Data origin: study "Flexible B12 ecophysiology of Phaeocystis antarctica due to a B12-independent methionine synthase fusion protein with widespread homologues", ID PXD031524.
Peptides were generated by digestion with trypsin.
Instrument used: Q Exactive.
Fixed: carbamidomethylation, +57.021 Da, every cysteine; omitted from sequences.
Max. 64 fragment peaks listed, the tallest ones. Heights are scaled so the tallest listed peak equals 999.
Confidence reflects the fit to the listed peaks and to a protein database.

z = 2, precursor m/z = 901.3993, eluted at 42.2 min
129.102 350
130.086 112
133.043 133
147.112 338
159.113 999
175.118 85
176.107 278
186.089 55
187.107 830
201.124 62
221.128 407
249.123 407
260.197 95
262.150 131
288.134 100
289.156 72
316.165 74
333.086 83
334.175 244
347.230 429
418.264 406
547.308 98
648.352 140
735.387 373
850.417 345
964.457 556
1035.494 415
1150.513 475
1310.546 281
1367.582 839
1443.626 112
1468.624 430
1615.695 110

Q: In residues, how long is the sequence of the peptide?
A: Its length is 17 residues.

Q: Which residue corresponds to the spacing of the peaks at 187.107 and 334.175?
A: The distance between the peaks is 147.068, which fits the residue mass of phenylalanine (F), 147.068.

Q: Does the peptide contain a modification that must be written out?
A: No, there is none to report.

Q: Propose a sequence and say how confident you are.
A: SVFTGCDANDSTEASLK
Probability correct: 0.99

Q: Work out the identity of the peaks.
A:
ion	m/z
y1	147.112
y2	260.197
y3	347.230
y4	418.264
y5	547.308
y6	648.352
y7	735.387
y8	850.417
y9	964.457
y10	1035.494
y11	1150.513
y12	1310.546
y13	1367.582
y14	1468.624
y15	1615.695
b2	187.107
b3	334.175
y1-H2O	129.102
y1-NH3	130.086
b3-H2O	316.165
a2	159.113
internal AN	186.089
internal SL	201.124
internal FT-CO	221.128
internal FT	249.123
internal GCD	333.086
C(cam) immonium	133.043

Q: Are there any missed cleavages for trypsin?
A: Zero.